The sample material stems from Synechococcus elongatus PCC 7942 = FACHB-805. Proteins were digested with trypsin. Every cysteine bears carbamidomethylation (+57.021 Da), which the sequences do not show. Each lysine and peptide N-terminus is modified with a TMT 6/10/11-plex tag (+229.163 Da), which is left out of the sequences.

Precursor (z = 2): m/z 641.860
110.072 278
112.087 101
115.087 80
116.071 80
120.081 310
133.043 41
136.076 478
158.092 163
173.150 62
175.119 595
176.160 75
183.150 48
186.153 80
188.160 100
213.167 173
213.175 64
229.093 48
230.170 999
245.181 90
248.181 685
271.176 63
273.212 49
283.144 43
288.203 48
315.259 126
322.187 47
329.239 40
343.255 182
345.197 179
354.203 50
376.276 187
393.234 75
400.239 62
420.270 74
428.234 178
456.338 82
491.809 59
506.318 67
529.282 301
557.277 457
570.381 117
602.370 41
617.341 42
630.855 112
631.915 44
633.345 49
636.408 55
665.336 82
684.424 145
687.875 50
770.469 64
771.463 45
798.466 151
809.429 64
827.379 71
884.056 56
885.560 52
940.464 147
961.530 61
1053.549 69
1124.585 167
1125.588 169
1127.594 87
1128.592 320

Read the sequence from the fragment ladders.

The 2+ precursor ion, m/z 641.860, has neutral mass 1281.705 Da.

For the y series, read from the C-terminus and start from water plus a proton (19.018):
y1 175.119: +156.101 = R
y2 322.187: +147.068 = F
y ion 827.379: +505.192 = a gap, not read here
y ion 940.464: +113.085 = L/I
Taking the last y ion from MH+ leaves 342.25 = L/I with the terminal +229.16

b series, read from the N-terminus, beginning at a proton (1.007):
b1 343.255: +342.248 = L/I with the terminal +229.16
b2 456.338: +113.083 = L/I
b3 570.381: +114.043 = N
b4 684.424: +114.043 = N
b5 798.466: +114.042 = N
b6 961.530: +163.064 = Y
From the end of the b ladder to the whole peptide (MH+, less water): 303.17 = a gap that could be F + R

With a calculated mass of 1281.703 Da, LINNNYFR is the matched peptide. The masses do not tell L from I, so that choice is not read from the ladders.

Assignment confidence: 99%
Annotated peaks:
m/z 175.12: y1
m/z 322.19: y2
m/z 827.38: y6
m/z 940.46: y7
m/z 343.26: b1
m/z 456.34: b2
m/z 570.38: b3
m/z 684.42: b4
m/z 798.47: b5
m/z 961.53: b6
m/z 158.09: y1-NH3
m/z 315.26: a1
m/z 770.47: a5
m/z 633.35: p-NH3^2
m/z 112.09: immonium R-NH3
m/z 120.08: immonium F
m/z 136.08: immonium Y
m/z 230.17: tag ion